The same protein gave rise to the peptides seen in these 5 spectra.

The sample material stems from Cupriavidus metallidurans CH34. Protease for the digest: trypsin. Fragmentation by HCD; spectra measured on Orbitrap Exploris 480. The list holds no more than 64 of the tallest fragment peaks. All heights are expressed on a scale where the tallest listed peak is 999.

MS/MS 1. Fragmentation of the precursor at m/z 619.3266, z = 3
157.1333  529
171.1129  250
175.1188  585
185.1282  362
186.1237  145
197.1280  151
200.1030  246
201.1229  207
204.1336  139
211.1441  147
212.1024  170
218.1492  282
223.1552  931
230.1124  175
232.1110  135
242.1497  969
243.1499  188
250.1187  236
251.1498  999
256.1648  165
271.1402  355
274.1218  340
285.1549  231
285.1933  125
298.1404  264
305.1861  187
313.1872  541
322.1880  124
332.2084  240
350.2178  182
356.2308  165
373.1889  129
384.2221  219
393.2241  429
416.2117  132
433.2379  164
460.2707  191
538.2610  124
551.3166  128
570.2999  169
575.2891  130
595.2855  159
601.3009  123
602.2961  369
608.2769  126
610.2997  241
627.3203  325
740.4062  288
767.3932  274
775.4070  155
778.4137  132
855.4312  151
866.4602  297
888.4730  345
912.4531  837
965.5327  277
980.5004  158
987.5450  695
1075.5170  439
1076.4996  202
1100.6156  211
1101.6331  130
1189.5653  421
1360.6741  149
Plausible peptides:
1) GAIAALGINYGDLGHQTGK | 99%
Assignments:
m/z 186.1237: y2-H2O+
m/z 204.1336: y2+
m/z 242.1497: b3+
m/z 256.1648: int. AIA
m/z 285.1549: int. GIN
m/z 285.1933: a4+
m/z 305.1861: y3+
m/z 313.1872: b4+
m/z 356.2308: a5+
m/z 384.2221: b5+
m/z 416.2117: y4-NH3+
m/z 433.2379: y4+
m/z 538.2610: y10++
m/z 570.2999: y5+
m/z 595.2855: y11++
m/z 610.2997: y6-NH3+
m/z 627.3203: y6+
m/z 740.4062: y7+
m/z 767.3932: b16-H2O++
m/z 855.4312: y8+
m/z 912.4531: y9+
m/z 1075.5170: y10+
m/z 1189.5653: y11+
Likely co-fragmented peptide: LC[Carbamidomethyl]VVTDGFLSK, charge 2, m/z 619.83; its peaks: b2+ 274.1218, b3+ 373.1889, y5+ 551.3166, y8+ 866.4602, y9+ 965.5327

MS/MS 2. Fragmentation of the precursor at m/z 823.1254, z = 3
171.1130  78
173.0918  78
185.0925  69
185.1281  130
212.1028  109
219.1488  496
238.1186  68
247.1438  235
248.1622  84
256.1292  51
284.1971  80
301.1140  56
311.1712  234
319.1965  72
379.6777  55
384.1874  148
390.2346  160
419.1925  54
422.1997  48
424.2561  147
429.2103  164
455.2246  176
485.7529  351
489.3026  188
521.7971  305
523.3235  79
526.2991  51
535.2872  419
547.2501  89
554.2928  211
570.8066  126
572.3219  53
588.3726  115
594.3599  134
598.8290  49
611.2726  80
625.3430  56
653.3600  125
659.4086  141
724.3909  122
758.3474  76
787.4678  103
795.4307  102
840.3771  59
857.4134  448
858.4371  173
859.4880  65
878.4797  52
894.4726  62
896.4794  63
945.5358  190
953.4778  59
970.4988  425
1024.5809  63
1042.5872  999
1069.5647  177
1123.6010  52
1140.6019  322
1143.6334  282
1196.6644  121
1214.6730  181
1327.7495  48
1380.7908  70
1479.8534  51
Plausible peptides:
1) FVGDQPNVIVAIATPSAQAVVAATK | 99%
Assignments:
m/z 171.1130: int. VA
m/z 173.0918: int. AT
m/z 185.0925: int. PS
m/z 185.1281: int. AI
m/z 212.1028: int. PN
m/z 219.1488: a2+
m/z 238.1186: int. PSA-H2O
m/z 247.1438: b2+
m/z 248.1622: y2+
m/z 256.1292: int. PSA
m/z 284.1971: int. IVA
m/z 301.1140: int. GDQ
m/z 311.1712: int. PNV
m/z 319.1965: y3+
m/z 384.1874: int. PSAQ
m/z 390.2346: y4+
m/z 419.1925: b4+
m/z 424.2561: int. PNVI
m/z 455.2246: int. PSAQA
m/z 489.3026: y5+
m/z 521.7971: y11++
m/z 523.3235: int. PNVIV
m/z 547.2501: b5+
m/z 554.2928: int. PSAQAV
m/z 572.3219: y12++
m/z 588.3726: y6+
m/z 594.3599: int. PNVIVA
m/z 598.8290: y13-H2O++
m/z 659.4086: y7+
m/z 758.3474: b7+
m/z 787.4678: y8+
m/z 857.4134: b8+
m/z 945.5358: y10+
m/z 953.4778: b9-NH3+
m/z 970.4988: b9+
m/z 1024.5809: y11-H2O+
m/z 1042.5872: y11+
m/z 1069.5647: b10+
m/z 1140.6019: b11+
m/z 1143.6334: y12+
m/z 1196.6644: y13-H2O+
m/z 1214.6730: y13+
m/z 1327.7495: y14+
m/z 1380.7908: y15-H2O+
m/z 1479.8534: y16-H2O+

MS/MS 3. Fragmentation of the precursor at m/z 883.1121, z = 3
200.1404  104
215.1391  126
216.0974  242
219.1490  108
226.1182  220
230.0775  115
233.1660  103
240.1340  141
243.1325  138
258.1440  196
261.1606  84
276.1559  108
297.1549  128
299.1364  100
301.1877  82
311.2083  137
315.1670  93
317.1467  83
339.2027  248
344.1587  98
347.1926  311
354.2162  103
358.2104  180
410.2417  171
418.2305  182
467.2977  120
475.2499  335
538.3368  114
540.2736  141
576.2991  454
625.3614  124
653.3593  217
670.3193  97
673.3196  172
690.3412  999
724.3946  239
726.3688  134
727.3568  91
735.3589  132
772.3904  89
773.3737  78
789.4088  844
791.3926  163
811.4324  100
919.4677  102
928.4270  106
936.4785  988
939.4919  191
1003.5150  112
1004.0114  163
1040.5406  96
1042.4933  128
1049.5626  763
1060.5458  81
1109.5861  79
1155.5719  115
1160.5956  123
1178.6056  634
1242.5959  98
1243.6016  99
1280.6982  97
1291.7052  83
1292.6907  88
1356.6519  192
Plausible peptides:
1) GEKPGAIASQTSDNLELFVNTGAAEK | 99%
Assignments:
m/z 215.1391: int. LE-CO
m/z 216.0974: int. SQ
m/z 226.1182: b5-H2O++
m/z 230.0775: int. DN
m/z 233.1660: int. LF-CO
m/z 243.1325: int. LE
m/z 258.1440: y2-H2O+
m/z 261.1606: int. LF
m/z 276.1559: y2+
m/z 297.1549: b3-H2O+
m/z 299.1364: int. SQT-H2O
m/z 315.1670: b3+
m/z 317.1467: int. SQT
m/z 339.2027: int. PGAI
m/z 344.1587: int. NTGA
m/z 347.1926: y3+
m/z 354.2162: int. KPGA
m/z 410.2417: int. PGAIA
m/z 418.2305: y4+
m/z 475.2499: y5+
m/z 540.2736: b6+
m/z 576.2991: y6+
m/z 653.3593: b7+
m/z 673.3196: y7-NH3+
m/z 690.3412: y7+
m/z 724.3946: b8+
m/z 726.3688: b15-H2O++
m/z 735.3589: b15++
m/z 772.3904: y8-NH3+
m/z 789.4088: y8+
m/z 811.4324: b9+
m/z 936.4785: y9+
m/z 939.4919: b10+
m/z 1040.5406: b11+
m/z 1049.5626: y10+
m/z 1160.5956: y11-H2O+
m/z 1178.6056: y11+
m/z 1242.5959: b13+
m/z 1243.6016: b13+ 13C
m/z 1291.7052: y12+
m/z 1356.6519: b14+

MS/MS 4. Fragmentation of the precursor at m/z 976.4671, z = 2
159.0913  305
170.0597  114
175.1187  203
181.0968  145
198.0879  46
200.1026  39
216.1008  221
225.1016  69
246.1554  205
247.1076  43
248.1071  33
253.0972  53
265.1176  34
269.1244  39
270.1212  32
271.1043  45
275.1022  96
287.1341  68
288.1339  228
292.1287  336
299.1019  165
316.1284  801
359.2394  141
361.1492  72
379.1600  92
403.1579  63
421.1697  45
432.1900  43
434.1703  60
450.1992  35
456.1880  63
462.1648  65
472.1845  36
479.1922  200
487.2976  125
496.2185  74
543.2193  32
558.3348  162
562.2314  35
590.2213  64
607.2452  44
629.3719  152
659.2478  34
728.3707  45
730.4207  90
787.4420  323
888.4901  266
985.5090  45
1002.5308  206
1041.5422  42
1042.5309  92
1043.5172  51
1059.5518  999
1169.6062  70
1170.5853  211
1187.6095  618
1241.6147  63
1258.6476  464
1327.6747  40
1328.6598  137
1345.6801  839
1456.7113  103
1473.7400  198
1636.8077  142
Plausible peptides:
1) WEYQSAQGNTGTAAQIAR | 99%
Assignments:
m/z 159.0913: Imm-W
m/z 175.1187: y1+
m/z 200.1026: int. AQ
m/z 246.1554: y2+
m/z 269.1244: int. QSA-H2O
m/z 287.1341: int. QSA
m/z 288.1339: a2+
m/z 292.1287: int. YQ
m/z 316.1284: b2+
m/z 359.2394: y3+
m/z 361.1492: int. YQS-H2O
m/z 379.1600: int. YQS
m/z 403.1579: int. EYQ-H2O
m/z 421.1697: int. EYQ
m/z 450.1992: int. YQSA
m/z 479.1922: b3+
m/z 487.2976: y4+
m/z 558.3348: y5+
m/z 590.2213: b4-NH3+
m/z 607.2452: b4+
m/z 629.3719: y6+
m/z 728.3707: y15-H2O++
m/z 730.4207: y7+
m/z 787.4420: y8+
m/z 888.4901: y9+
m/z 985.5090: y10-NH3+
m/z 1002.5308: y10+
m/z 1041.5422: y11-H2O+
m/z 1042.5309: y11-NH3+
m/z 1059.5518: y11+
m/z 1169.6062: y12-H2O+
m/z 1170.5853: y12-NH3+
m/z 1187.6095: y12+
m/z 1241.6147: y13-NH3+
m/z 1258.6476: y13+
m/z 1327.6747: y14-H2O+
m/z 1328.6598: y14-NH3+
m/z 1345.6801: y14+
m/z 1456.7113: y15-NH3+
m/z 1473.7400: y15+
m/z 1636.8077: y16+

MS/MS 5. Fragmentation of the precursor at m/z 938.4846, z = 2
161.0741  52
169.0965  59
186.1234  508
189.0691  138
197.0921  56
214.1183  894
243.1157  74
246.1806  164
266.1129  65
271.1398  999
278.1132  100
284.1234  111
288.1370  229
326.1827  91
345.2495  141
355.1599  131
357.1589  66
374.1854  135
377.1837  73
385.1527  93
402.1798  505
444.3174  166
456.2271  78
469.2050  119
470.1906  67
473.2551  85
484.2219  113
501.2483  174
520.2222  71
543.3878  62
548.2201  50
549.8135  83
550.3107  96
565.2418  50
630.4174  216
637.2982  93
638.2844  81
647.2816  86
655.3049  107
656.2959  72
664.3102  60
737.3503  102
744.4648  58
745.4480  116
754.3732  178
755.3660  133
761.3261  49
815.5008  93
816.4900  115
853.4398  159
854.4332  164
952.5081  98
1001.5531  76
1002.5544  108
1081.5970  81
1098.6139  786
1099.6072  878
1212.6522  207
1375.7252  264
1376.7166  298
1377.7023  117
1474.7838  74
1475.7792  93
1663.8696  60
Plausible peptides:
1) NVGMVYNPGEANSVVVVK | 99%
Assignments:
m/z 161.0741: int. GM-CO
m/z 186.1234: a2+
m/z 189.0691: int. GM
m/z 197.0921: b2-NH3+
m/z 214.1183: b2+
m/z 246.1806: y2+
m/z 266.1129: int. PGE-H2O
m/z 271.1398: b3+
m/z 278.1132: int. YN
m/z 284.1234: int. PGE
m/z 288.1370: int. VGM
m/z 345.2495: y3+
m/z 355.1599: int. PGEA
m/z 374.1854: a4+
m/z 377.1837: int. VYN
m/z 385.1527: b4-NH3+
m/z 402.1798: b4+
m/z 444.3174: y4+
m/z 469.2050: int. PGEAN
m/z 473.2551: a5+
m/z 484.2219: b5-NH3+
m/z 501.2483: b5+
m/z 543.3878: y5+
m/z 549.8135: y11++
m/z 550.3107: y11++ 13C
m/z 630.4174: y6+
m/z 647.2816: b6-NH3+
m/z 664.3102: b6+
m/z 744.4648: y7+
m/z 761.3261: b7-NH3+
m/z 815.5008: y8+
m/z 1001.5531: y10+
m/z 1081.5970: y11-NH3+
m/z 1098.6139: y11+
m/z 1212.6522: y12+
m/z 1375.7252: y13+
m/z 1474.7838: y14+
m/z 1475.7792: y14+ 13C

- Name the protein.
  ABC transporter, periplasmic substrate-binding protein (Rmet_1211, Q1LP29).

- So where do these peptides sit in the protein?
  WEYQSAQGNTGTAAQIAR (66-83), FVGDQPNVIVAIATPSAQAVVAATK (85-109), NVGMVYNPGEANSVVVVK (162-179), GAIAALGINYGDLGHQTGK (254-272), GEKPGAIASQTSDNLELFVNTGAAEK (280-305).

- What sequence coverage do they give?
  They cover 106 of 323 residues (33%).